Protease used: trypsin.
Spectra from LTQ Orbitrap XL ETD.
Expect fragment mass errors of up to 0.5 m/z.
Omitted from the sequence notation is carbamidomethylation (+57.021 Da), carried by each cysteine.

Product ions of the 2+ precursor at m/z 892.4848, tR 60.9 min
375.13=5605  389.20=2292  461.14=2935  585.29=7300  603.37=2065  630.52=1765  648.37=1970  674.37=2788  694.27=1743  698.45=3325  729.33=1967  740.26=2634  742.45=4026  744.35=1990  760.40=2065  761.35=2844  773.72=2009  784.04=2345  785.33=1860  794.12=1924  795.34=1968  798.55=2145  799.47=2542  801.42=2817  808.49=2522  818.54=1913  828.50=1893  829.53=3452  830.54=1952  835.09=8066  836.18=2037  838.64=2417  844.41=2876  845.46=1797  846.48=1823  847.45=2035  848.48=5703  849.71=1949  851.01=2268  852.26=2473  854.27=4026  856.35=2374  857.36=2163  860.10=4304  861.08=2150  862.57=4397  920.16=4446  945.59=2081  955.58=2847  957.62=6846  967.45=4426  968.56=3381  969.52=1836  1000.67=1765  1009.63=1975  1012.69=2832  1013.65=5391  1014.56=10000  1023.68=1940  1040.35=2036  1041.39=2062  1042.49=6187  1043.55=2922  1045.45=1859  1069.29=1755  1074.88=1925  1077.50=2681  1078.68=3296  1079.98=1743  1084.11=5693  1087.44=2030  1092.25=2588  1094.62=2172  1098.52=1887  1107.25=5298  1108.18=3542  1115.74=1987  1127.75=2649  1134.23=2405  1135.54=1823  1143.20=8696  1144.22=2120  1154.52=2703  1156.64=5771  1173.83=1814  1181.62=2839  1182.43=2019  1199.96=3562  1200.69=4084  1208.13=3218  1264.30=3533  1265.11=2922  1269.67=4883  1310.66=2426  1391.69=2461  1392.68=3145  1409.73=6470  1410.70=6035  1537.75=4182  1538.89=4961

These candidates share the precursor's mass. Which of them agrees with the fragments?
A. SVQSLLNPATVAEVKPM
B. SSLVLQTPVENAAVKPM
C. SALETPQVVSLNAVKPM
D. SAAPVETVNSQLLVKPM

Selected: A, SVQSLLNPATVAEVKPM.

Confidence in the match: confident, 99%
Ions assigned: 375.13 -> y3, 603.37 -> y5, 674.37 -> y6, 742.45 -> b7, 799.47 -> y15^2, 945.59 -> y9, 1042.49 -> y10, 1043.55 -> y10 isotope, 1156.64 -> y11, 1181.62 -> b12, 1182.43 -> b12 isotope, 1269.67 -> y12, 1310.66 -> b13, 1391.69 -> b14-H2O, 1409.73 -> b14, 1410.70 -> b14 isotope, 1537.75 -> b15, 1538.89 -> b15 isotope